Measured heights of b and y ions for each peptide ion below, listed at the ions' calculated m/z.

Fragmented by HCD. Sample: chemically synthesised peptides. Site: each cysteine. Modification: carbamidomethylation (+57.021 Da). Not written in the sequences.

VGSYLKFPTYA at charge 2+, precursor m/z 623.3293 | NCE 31
157.097	43.0 (b2)
244.129	28.0 (b3)
253.118	100.0 (y2)
354.166	5.0 (y3)
407.193	10.0 (b4)
446.750	3.0 (b8^2)
451.219	56.0 (y4)
497.274	4.0 (b9^2)
520.277	19.0 (b5)
578.805	2.0 (b10^2)
598.287	34.0 (y5)
648.372	12.0 (b6)
726.382	49.0 (y6)
795.440	52.0 (b7)
839.466	36.0 (y7)
892.493	6.0 (b8)
993.540	45.0 (b9)
1089.562	9.0 (y9)
1146.583	18.0 (y10)

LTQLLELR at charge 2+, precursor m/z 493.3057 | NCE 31
175.119	14.0 (y1)
215.139	28.0 (b2)
265.668	5.0 (y4^2)
288.203	47.0 (y2)
343.198	17.0 (b3)
386.240	2.0 (y6^2)
417.246	37.0 (y3)
436.764	3.0 (y7^2)
456.282	5.0 (b4)
530.330	76.0 (y4)
643.414	95.0 (y5)
771.472	100.0 (y6)
872.520	37.0 (y7)

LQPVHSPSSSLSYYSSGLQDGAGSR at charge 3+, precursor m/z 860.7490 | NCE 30
175.119	4.0 (y1)
242.150	33.0 (b2)
319.172	10.0 (y3)
447.231	45.0 (y5)
562.258	21.0 (y6)
575.330	5.0 (b5)
610.817	4.0 (b12^2)
662.362	5.0 (b6)
690.317	36.0 (y7)
692.349	4.0 (b13^2)
803.401	17.0 (y8)
860.422	100.0 (y9)
860.912	39.0 (b16^2)
947.454	47.0 (y10)
1020.511	9.0 (b10)
1034.486	68.0 (y11)
1133.595	5.0 (b11)
1197.549	37.0 (y12)
1220.627	6.0 (b12)
1360.613	14.0 (y13)
1447.645	10.0 (y14)